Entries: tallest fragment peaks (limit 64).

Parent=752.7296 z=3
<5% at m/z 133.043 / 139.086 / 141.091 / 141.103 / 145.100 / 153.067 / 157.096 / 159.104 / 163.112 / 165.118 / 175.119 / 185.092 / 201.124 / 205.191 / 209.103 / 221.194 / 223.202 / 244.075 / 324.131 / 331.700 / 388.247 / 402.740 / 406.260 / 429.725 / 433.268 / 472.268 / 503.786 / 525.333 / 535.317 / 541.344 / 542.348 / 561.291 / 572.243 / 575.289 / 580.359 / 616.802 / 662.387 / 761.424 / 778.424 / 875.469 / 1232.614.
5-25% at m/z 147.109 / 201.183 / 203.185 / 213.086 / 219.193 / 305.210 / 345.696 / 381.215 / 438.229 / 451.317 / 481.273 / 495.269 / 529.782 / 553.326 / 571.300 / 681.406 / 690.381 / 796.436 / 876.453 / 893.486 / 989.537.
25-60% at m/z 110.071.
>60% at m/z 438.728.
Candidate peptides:
  (+304.21)-TFHADIC(+57.02)TLPDTEK(+304.21) - 0.99
Chemical formula: C85[13C]14H158N24[15N]2O31S | Calculated monoisotopic mass: 2255.1717 Da | Mass error: -2.1 ppm | Intensity explained: 70% | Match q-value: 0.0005 | Precursor neutral mass: 2255.167 Da | Peptide ends: one end was not made by the enzyme
Annotated peaks:
mz,ion
110.071,Imm-H
133.043,Imm-C(cam)
185.092,internal PD-CO
209.103,internal HA
213.086,internal PD
305.210,tag ion
324.131,internal HAD
345.696,b3^2+
381.215,b4^2+
406.260,b1
429.725,b5-H2O^2+
438.728,b5^2+
451.317,y1
495.269,b6^2+
503.786,y6^2+
525.333,a2
535.317,b2-H2O
553.326,b2
575.289,b7^2+
580.359,y2
616.802,b8-H2O^2+
662.387,a3
681.406,y3
690.381,b3
761.424,b4
778.424,y4-H2O
796.436,y4
875.469,y5-H2O
876.453,b5
893.486,y5
989.537,b6

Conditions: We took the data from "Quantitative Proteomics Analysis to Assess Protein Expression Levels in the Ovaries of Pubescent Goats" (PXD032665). Sample from Capra hircus. Recorded for this sample: strain: Anhui white goat; material: ovary; itraq mix: prepubertal and pubertal ovaries. The peptides come from proteins digested with trypsin. Mass spectrometer: Q Exactive HF.